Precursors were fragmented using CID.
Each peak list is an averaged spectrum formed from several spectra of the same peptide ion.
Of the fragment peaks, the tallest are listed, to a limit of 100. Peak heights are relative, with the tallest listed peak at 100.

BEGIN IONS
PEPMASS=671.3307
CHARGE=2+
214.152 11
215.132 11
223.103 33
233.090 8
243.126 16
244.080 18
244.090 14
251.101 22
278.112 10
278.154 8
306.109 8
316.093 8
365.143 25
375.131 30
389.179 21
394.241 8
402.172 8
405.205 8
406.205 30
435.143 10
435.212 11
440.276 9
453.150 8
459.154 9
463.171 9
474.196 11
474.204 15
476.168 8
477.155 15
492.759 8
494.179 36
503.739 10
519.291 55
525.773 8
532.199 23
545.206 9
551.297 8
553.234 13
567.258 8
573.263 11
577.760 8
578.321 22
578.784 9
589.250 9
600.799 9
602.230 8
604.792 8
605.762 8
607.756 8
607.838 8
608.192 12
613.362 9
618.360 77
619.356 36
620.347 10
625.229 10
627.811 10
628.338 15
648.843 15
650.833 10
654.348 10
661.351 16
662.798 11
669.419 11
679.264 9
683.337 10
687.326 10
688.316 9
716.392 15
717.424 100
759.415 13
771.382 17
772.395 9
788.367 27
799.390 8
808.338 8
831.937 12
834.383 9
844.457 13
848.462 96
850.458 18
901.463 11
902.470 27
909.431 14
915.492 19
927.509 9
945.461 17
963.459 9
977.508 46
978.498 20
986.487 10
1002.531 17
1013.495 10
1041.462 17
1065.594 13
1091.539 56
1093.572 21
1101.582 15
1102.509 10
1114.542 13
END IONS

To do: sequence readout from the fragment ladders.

The 2+ precursor at m/z 671.3307 corresponds to a neutral mass of 1340.647 Da.

Starting from water plus a proton (19.018), the y series reads from the C-terminus:
y2 278.154: +259.136 = a gap that could be K + M
y3 406.205: +128.051 = Q
y4 519.291: +113.086 = L/I
y5 618.360: +99.069 = V
y6 717.424: +99.064 = V
y7 848.462: +131.038 = M
y8 977.508: +129.046 = E
y9 1091.539: +114.031 = N
From the final y ion to the whole peptide (MH+): 250.12 = a gap that could be S + Y

b fragments, read from the N-terminus, starting with one proton (1.007):
b2 251.101: +250.094 = a gap that could be C + F, or S + Y
b3 365.143: +114.042 = N
b4 494.179: +129.036 = E
b5 625.229: +131.050 = M

These steps get as far as <gap 250.094>NEMVVLQ<gap 259.136>, leaving the gaps open. L stands for leucine or isoleucine, which have the same mass.

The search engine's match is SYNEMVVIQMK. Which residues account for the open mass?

Gap 250.094 -> SY (250.095)
Gap 259.136 -> MK (259.135)
Its calculated mass is 1340.647 Da, and the precursor gives 1340.647.

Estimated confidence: 99%
Matched peaks: a2 = 223.10 | b2-H2O = 233.09 | int. NE = 244.09 | b2 = 251.10 | int. YN = 278.11 | y2 = 278.15 | b3 = 365.14 | int. NEM = 375.13 | y3-NH3 = 389.18 | y3 = 406.21 | int. NEMV = 474.20 | b4-H2O = 476.17 | b4-NH3 = 477.16 | b4 = 494.18 | y4 = 519.29 | b5-NH3 = 608.19 | y5 = 618.36 | y5 iso1 = 619.36 | b5 = 625.23 | y10(2+) = 627.81 | p-NH3(2+) = 662.80 | y6 = 717.42 | y7 = 848.46 | y8 = 977.51 | y8 iso1 = 978.50 | y9 = 1091.54